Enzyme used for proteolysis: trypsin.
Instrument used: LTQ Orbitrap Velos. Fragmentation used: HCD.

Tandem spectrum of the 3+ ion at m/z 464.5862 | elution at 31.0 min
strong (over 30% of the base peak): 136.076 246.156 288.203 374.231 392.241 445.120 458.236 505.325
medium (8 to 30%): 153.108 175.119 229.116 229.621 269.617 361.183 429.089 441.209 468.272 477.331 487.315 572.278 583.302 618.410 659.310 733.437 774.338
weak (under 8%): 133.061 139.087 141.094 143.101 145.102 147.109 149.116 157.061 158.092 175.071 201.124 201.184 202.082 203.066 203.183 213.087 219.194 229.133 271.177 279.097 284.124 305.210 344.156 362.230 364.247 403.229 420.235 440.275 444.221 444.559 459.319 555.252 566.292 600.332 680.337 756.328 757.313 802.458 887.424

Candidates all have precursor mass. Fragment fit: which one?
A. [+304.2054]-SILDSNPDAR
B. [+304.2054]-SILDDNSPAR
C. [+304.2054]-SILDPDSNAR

A

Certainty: very strong
Fragment assignments: {"158.09": "y1-NH3", "175.07": "internal-DS-CO", "175.12": "y1", "201.12": "internal-LD-CO", "202.08": "internal-SN", "203.07": "internal-DS", "213.09": "internal-PD", "229.12": "internal-LD", "229.62": "y4++", "246.16": "y2", "284.12": "internal-PDA", "305.21": "intact tag", "344.16": "y3-NH3", "361.18": "y3", "364.25": "a1", "392.24": "b1", "441.21": "y4-NH3", "458.24": "y4", "477.33": "a2", "487.32": "b2-H2O", "505.33": "b2", "555.25": "y5-NH3", "572.28": "y5", "618.41": "b3", "659.31": "y6", "733.44": "b4", "756.33": "y7-H2O", "757.31": "y7-NH3", "774.34": "y7", "802.46": "b5-H2O", "887.42": "y8"}